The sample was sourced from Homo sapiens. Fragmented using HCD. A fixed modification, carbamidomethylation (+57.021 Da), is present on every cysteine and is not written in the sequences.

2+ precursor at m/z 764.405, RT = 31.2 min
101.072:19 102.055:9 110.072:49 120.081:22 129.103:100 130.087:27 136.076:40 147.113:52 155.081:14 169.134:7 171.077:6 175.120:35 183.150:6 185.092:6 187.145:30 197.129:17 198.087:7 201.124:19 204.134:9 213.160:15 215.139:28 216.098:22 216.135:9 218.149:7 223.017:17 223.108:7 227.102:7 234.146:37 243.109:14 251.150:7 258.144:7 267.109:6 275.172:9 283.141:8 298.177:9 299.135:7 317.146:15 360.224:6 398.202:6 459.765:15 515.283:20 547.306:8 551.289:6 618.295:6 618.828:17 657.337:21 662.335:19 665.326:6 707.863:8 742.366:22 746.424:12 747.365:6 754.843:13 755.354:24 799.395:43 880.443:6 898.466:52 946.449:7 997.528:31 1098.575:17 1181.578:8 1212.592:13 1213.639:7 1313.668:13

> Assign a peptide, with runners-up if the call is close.
LTTNTVVHDEALSK (99%)

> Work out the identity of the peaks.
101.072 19 ?
102.055 9 imm. E
110.072 49 imm. H
120.081 22 ?
129.103 100 y1-H2O
130.087 27 y1-NH3
136.076 40 ?
147.113 52 y1
155.081 14 ?
169.134 7 ?
171.077 6 ?
175.120 35 ?
183.150 6 ?
185.092 6 ?
187.145 30 a2
197.129 17 b2-H2O
198.087 7 int. TN-H2O
201.124 19 int. TV
204.134 9 ?
213.160 15 ?
215.139 28 b2
216.098 22 int. TN
216.135 9 y2-H2O
218.149 7 ?
223.017 17 ?
223.108 7 ?
227.102 7 ?
234.146 37 y2
243.109 14 ?
251.150 7 ?
258.144 7 ?
267.109 6 ?
275.172 9 ?
283.141 8 ?
298.177 9 b3-H2O
299.135 7 int. TTN-H2O
317.146 15 int. TTN
360.224 6 ?
398.202 6 ?
459.765 15 ?
515.283 20 ?
547.306 8 y5
551.289 6 ?
618.295 6 ?
618.828 17 ?
657.337 21 y12 2+
662.335 19 y6
665.326 6 ?
707.863 8 y13 2+
742.366 22 ?
746.424 12 ?
747.365 6 ?
754.843 13 ?
755.354 24 ?
799.395 43 y7
880.443 6 y8-H2O
898.466 52 y8
946.449 7 ?
997.528 31 y9
1098.575 17 y10
1181.578 8 b11
1212.592 13 ?
1213.639 7 ?
1313.668 13 y12

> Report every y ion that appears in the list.
y1, y2, y5, y6, y7, y8, y9, y10, y12 and y13.

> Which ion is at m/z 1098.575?
Identity of m/z 1098.575: y10 - the last 10 residues (TVVHDEALSK), charge 1+.

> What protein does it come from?
Protein MON2 homolog (MON2, Q7Z3U7), residues 132 to 145.

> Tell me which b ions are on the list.
b2 and b11.